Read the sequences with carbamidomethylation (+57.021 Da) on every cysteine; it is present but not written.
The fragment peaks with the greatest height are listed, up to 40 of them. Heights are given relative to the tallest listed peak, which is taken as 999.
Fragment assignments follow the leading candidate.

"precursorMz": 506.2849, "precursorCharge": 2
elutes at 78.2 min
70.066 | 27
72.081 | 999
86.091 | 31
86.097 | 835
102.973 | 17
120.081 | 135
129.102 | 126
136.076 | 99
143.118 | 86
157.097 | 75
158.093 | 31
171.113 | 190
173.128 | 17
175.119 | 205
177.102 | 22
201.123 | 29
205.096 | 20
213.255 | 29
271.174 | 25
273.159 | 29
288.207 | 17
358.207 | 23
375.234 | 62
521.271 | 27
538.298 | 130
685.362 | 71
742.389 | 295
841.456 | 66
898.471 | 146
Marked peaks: 72.08 [immonium V], 86.10 [immonium L/I], 120.08 [immonium F], 129.10 [int. GV-CO], 136.08 [immonium Y], 143.12 [a2], 157.10 [int. GV], 158.09 [y1-NH3], 171.11 [b2], 173.13 [int. SL-CO], 175.12 [y1], 177.10 [int. GF-CO], 201.12 [int. SL], 205.10 [int. GF], 271.17 [y2-NH3], 288.21 [y2], 358.21 [y3-NH3], 375.23 [y3], 521.27 [y4-NH3], 538.30 [y4], 685.36 [y5], 742.39 [y6], 841.46 [y7], 898.47 [y8]
Ranked matches:
  LGVGFYSLR - 99%
Modifications: none
Molecular formula: C48H74N12O12
Precursor error: +0.3 ppm
Stretches of unproven order: none

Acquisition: Species: Microbacterium sp. LEw-1055. Experimental condition: strain: Viu22. Protease used: trypsin. MS instrument: Q Exactive HF.